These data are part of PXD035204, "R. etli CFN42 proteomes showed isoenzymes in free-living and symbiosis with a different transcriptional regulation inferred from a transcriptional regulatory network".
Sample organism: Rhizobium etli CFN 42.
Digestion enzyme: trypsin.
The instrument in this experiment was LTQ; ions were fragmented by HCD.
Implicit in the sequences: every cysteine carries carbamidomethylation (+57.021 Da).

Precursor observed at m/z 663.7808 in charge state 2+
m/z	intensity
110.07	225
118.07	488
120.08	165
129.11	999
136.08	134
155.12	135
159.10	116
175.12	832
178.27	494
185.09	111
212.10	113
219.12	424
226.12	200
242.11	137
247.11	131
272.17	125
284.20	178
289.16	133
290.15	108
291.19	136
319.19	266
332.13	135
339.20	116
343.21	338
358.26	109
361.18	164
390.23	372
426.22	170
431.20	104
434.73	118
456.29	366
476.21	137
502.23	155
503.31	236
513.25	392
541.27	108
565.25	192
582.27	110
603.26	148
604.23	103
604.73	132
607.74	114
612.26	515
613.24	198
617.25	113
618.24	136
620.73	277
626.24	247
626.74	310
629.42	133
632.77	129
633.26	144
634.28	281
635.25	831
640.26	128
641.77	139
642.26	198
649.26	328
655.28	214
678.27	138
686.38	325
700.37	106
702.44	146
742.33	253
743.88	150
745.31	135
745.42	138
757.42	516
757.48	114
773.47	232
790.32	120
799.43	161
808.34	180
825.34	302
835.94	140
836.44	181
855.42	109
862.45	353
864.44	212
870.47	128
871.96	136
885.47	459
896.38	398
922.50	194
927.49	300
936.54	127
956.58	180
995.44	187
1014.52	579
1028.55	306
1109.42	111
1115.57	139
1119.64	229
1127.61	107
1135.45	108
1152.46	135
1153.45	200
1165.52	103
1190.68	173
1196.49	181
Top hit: PSM[+15.9949]VAFSDDGER
Match confidence: 0.80
Other possibilities: none found
Neutral mass: 1325.547 Da
Fragment assignments: 120.08: immonium F | 175.12: y1 | 185.09: b2 | 332.13: b3 | 361.18: y3 | 431.20: b4 | 476.21: y4 | 502.23: b5 | 655.28: prec-17^2 | 678.27: y6 | 825.34: y7 | 896.38: y8 | 995.44: y9 | 1152.46: b11 | 1165.52: y11-64